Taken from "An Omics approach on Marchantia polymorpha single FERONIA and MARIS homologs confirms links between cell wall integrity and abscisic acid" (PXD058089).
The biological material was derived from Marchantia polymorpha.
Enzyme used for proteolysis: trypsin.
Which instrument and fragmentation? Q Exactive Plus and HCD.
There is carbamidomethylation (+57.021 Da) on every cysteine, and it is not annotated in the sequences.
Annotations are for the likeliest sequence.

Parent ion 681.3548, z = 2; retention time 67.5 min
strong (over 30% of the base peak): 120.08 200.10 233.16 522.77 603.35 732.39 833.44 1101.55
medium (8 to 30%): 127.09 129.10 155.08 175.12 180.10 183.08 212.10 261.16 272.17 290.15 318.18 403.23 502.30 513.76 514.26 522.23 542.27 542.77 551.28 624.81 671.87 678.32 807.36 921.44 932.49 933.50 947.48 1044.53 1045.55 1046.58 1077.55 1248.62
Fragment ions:
- 175.12: y1 +R
- 290.15: y2 +D
- 403.23: y3 +I
- 502.30: y4 +V
- 603.35: y5 +T
- 732.39: y6 +E
- 833.44: y7 +T
- 947.48: y8 +N
- 1044.53: y9 +P
- 522.77: y9(2+)
- 1101.55: y10 +G
- 551.28: y10(2+)
- 1248.62: y11 +F
- 624.81: y11(2+)
- 261.16: b2 +IF
- 318.18: b3 +G
- 513.76: y9-H2O(2+)
- 514.26: y9-NH3(2+)
- 542.27: y10-H2O(2+)
- 542.77: y10-NH3(2+)
- 233.16: a2
- 127.09: int. GP-CO
- 155.08: int. GP
- 212.10: int. PN
- 120.08: imm. F
Suggested sequence: IFGPNTETVIDR
ID confidence: confident
Other contenders: none found
PTMs: none
Explained intensity: 77%
Bond coverage: 11 of 11
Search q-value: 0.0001
Neutral mass: 1360.695 Da